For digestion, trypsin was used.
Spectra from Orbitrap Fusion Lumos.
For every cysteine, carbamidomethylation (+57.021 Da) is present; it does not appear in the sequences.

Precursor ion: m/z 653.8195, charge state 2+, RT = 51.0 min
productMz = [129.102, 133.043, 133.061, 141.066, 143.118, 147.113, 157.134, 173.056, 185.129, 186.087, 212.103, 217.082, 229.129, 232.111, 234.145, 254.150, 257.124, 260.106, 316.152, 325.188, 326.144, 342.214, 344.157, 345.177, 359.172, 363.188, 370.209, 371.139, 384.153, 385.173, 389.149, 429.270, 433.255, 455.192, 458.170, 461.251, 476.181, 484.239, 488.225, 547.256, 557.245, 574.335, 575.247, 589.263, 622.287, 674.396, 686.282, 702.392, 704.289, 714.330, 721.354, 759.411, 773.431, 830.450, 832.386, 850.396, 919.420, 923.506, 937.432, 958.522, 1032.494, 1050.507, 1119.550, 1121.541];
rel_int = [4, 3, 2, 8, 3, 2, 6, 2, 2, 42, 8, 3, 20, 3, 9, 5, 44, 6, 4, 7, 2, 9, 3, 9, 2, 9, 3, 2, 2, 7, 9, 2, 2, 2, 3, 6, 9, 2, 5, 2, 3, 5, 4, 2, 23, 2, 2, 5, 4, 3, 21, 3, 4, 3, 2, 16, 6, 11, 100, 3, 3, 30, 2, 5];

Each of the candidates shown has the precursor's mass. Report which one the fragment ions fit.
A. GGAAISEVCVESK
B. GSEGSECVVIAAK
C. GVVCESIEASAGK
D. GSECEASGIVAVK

A, peptide GGAAISEVCVESK. Matched b and y ions by option: 12 for A, 1 for B, 1 for C and 1 for D.

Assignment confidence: 99%
Ion assignments: y1 (147.113) | y2 (234.145) | y3 (363.188) | y5 (622.287) | y6 (721.354) | y7 (850.396) | y8 (937.432) | y9 (1050.507) | y10 (1121.541) | b3 (186.087) | b4 (257.124) | b5 (370.209) | y1-H2O (129.102) | y3-H2O (345.177) | y7-H2O (832.386) | y8-H2O (919.420) | y9-H2O (1032.494) | a4 (229.129) | a5 (342.214) | internal AI-CO (157.134) | internal AI (185.129) | internal SE (217.082) | internal VC-CO (232.111) | internal VC (260.106) | internal SEV (316.152) | internal VCV (359.172) | internal EVC-H2O (371.139) | internal EVC (389.149) | internal SEVC (476.181) | Imm-C(cam) (133.043)